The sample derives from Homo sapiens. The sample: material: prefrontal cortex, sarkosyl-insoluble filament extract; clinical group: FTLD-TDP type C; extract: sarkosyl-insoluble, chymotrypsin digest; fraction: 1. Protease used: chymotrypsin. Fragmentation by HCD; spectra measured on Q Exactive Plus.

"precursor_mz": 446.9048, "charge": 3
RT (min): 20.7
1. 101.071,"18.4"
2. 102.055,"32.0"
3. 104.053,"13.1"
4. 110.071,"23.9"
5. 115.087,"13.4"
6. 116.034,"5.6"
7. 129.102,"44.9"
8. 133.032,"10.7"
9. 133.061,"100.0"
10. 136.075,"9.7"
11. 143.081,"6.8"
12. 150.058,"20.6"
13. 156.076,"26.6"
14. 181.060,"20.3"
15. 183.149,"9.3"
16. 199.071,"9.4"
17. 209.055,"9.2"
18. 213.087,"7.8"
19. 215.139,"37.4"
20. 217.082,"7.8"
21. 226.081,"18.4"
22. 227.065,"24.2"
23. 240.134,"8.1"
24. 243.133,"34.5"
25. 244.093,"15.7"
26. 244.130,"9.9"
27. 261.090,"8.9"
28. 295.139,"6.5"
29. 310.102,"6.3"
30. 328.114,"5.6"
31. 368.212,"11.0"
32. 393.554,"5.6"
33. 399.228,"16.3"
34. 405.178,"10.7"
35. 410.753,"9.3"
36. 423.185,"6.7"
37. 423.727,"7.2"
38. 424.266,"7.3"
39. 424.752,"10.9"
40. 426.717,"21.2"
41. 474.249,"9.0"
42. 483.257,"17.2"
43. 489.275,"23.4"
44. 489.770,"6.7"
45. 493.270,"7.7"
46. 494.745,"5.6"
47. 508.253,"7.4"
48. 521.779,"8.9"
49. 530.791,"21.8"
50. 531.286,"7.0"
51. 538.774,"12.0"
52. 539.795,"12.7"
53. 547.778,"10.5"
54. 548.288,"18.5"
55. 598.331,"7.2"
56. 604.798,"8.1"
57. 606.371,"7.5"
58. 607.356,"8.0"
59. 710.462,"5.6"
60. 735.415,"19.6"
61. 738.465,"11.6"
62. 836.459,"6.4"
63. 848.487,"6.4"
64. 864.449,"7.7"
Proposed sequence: IEKVHQLETQN
Conf.: near certain
Formula: C57H95N17O20
Monoisotopic mass: 1337.6939 Da
Intensity explained: 44%
Protein match: Alpha-internexin (INA, Q16352)
Residues: 109-119
Protein's organism: Homo sapiens
Precursor neutral mass: 1337.693 Da
Cleavage: one end was not made by the enzyme
Annotated peaks: 101.071 imm(Q), 102.055 imm(E), 110.071 imm(H), 116.034 y_1-NH3, 133.061 y_1, 215.139 a_2, 243.133 b_2, 244.093 y_2-NH3, 368.212 b_6^2, 424.752 b_7^2, 489.275 b_8^2, 508.253 HQLE internal, 530.791 b_9-H2O^2, 531.286 b_9-NH3^2, 539.795 b_9^2, 604.798 y_10-NH3^2, 607.356 b_5, 735.415 b_6, 848.487 b_7